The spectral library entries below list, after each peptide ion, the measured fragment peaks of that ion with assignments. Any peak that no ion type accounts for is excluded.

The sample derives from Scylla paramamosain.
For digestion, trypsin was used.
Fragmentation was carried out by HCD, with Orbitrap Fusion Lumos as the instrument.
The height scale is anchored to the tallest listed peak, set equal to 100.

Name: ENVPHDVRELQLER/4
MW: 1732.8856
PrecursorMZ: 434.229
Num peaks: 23
102.0551 20 a1
110.0714 63 imm(H)
112.0871 12 imm(R-NH3)
158.0925 23 y1-NH3
175.1190 100 y1
197.1285 12 VP internal
207.1242 12 PH-CO internal
226.0824 11 b2-H2O
235.1191 31 PH internal
253.0932 21 HD internal
304.1621 28 y2
417.2459 24 y3
432.2338 18 y10+++
513.2906 23 y8-NH3++
521.8039 83 y8++
528.2776 22 y4-NH3
570.8043 14 y9-NH3++
579.3170 29 y9++
639.3337 11 y10-NH3++
647.8470 24 y10++
658.3883 12 y5
696.3730 11 y11++
787.4308 17 y6
ID confidence: 0.99

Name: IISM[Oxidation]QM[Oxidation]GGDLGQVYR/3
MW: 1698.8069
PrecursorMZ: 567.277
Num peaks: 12
101.0711 18 imm(Q)
136.0759 66 imm(Y)
158.0925 29 y1-NH3
175.1191 100 y1
199.1806 47 a2
321.1562 33 y2-NH3
338.1825 33 y2
437.2507 28 y3
565.3069 16 y4
622.3307 75 y5
735.4151 31 y6
964.4849 20 y9
ID confidence: 0.99